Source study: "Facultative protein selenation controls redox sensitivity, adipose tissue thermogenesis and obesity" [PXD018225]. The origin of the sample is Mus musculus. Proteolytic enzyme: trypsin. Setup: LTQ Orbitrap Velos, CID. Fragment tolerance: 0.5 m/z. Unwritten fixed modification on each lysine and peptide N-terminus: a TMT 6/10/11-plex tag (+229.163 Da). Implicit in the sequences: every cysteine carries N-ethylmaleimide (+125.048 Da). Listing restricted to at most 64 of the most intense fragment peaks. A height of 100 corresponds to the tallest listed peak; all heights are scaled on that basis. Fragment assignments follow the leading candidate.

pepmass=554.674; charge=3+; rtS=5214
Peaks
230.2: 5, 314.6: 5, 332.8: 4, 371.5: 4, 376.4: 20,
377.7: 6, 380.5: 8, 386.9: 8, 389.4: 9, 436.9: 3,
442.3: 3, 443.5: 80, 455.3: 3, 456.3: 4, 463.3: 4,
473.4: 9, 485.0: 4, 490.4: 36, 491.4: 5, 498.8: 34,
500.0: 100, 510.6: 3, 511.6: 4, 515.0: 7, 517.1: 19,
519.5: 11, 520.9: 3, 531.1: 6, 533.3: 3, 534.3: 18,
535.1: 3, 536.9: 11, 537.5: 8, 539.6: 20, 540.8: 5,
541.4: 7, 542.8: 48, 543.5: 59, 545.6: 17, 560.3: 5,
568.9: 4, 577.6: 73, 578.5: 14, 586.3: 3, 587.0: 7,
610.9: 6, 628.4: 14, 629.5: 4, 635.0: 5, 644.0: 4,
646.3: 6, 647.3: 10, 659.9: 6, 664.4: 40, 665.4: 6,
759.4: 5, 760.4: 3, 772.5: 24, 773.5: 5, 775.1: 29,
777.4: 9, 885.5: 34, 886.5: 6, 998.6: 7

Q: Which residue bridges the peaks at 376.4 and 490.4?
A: The gap is 114.0, which matches asparagine (N), residue mass 114.0.

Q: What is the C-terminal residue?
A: K = lysine.

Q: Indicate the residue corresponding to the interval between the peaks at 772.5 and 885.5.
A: A residue mass of 113.1, that of leucine or isoleucine (L/I), matches the observed gap of 113.0.

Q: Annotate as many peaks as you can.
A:
* 500.0 = b7++
* 443.5 = b6++
* 543.5 = b8++
* 664.4 = y4
* 490.4 = y2
* 885.5 = b6
* 772.5 = b5
* 376.4 = y1
* 534.3 = b8-H2O++
* 647.3 = y4-NH3
* 389.4 = y5++
* 473.4 = y2-NH3
* 777.4 = y5
* 386.9 = b5++
* 998.6 = b7
* 587.0 = b9++
* 886.5 = b6 M+1
* 665.4 = y4 M+1
* 560.3 = y3-NH3
* 491.4 = y2 M+1
* 773.5 = b5 M+1
* 644.0 = b10++

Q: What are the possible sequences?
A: AALTWILSSNK (prob. 0.99)

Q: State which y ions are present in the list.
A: y1, y2, y4 and y5.

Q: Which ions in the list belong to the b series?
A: b5, b6, b7, b8, b9 and b10.

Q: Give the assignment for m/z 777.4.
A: m/z 777.4 is assigned as y5, that is, the last 5 residues (LSSNK), charge 1+.

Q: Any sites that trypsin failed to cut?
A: It has none.